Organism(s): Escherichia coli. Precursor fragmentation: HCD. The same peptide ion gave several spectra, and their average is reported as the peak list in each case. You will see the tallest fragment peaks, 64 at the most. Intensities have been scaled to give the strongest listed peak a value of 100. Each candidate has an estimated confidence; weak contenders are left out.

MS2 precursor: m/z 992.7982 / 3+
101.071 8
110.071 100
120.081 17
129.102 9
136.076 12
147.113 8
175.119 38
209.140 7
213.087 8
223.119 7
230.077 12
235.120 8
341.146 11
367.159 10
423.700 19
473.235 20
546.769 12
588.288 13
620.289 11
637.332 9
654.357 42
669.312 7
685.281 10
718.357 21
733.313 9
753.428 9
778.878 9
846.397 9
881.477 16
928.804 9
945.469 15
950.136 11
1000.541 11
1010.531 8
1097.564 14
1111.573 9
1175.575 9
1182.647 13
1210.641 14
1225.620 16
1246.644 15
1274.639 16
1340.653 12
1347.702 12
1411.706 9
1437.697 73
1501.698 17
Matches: {"M(ox)RHYEIVFM(ox)VHPDQSEQVPGM(ox)IER": "probable"}
Mods: oxidation on M1, oxidation on M9 and oxidation on M21
Molecular formula: C128H198N36O40S3
Backbone bonds with an ion: 8 of 23
Protein: Small ribosomal subunit protein bS6 (rpsF, P02358)
Order not fixed by the main ion series: M1-E5, V10-H11, P12-V18, P19-E23
Explained peaks: 175.12 [y1], 718.36 [y6], 1501.70 [y13], 733.31 [b5], 367.16 [b5++], 846.40 [b6], 423.70 [b6++], 945.47 [b7], 473.24 [b7++], 546.77 [b8++], 620.29 [b9++], 654.36 [y6-CH4SO], 753.43 [y7-CH4SO], 881.48 [y8-CH4SO], 1010.53 [y9-CH4SO], 1097.56 [y10-CH4SO], 1225.62 [y11-CH4SO], 1340.65 [y12-CH4SO], 1437.70 [y13-CH4SO], 669.31 [b5-CH4SO], 1175.58 [b9-CH4SO], 1274.64 [b10-CH4SO], 1411.71 [b11-CH4SO], 213.09 [internal PD], 235.12 [internal HP], 341.15 [internal PDQ], 685.28 [internal PDQSEQ], 101.07 [Q immonium], 110.07 [H immonium], 120.08 [F immonium], 136.08 [Y immonium]